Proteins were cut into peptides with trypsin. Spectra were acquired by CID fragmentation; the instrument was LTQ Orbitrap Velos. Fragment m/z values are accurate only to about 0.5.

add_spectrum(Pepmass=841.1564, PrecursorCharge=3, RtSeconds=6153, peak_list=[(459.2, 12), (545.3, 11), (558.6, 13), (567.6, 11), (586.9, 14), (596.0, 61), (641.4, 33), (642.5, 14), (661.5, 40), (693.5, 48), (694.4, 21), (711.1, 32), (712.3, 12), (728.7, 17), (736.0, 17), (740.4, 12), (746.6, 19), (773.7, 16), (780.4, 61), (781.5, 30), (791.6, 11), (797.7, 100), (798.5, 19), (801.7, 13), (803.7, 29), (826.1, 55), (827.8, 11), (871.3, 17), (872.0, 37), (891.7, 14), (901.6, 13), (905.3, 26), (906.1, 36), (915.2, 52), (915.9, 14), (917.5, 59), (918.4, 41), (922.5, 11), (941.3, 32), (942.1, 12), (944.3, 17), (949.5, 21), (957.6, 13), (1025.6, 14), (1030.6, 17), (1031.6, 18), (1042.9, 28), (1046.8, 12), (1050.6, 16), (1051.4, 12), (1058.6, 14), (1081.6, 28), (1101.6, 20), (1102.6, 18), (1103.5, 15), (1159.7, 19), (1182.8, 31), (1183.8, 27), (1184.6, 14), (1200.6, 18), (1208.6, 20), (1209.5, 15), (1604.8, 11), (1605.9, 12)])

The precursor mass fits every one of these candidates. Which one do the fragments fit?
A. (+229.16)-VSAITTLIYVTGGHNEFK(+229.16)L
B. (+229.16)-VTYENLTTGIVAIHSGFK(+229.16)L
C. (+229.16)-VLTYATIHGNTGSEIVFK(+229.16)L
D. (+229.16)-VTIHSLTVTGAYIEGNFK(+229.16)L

Option: B; peptide: (+229.16)-VTYENLTTGIVAIHSGFK(+229.16)L. Match counts for b and y ions: 2 for A, 15 for B, 0 for C and 2 for D.

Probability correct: 0.99
Labelled peaks: 693.5 y4 | 780.4 y5 | 917.5 y6 | 1030.6 y7 | 1101.6 y8 | 1200.6 y9 | 1046.8 y17²⁺ | 949.5 b6 | 1050.6 b7 | 1208.6 b9 | 661.5 b10²⁺ | 711.1 b11²⁺ | 746.6 b12²⁺ | 1604.8 b13 | 915.2 b15²⁺ | 797.7 b18³⁺ | 891.7 y15-H2O²⁺ | 596.0 b9-H2O²⁺ | 906.1 b15-H2O²⁺ | 694.4 y4 isotope | 781.5 y5 isotope | 918.4 y6 isotope | 1051.4 b7 isotope | 1209.5 b9 isotope | 1605.9 b13 isotope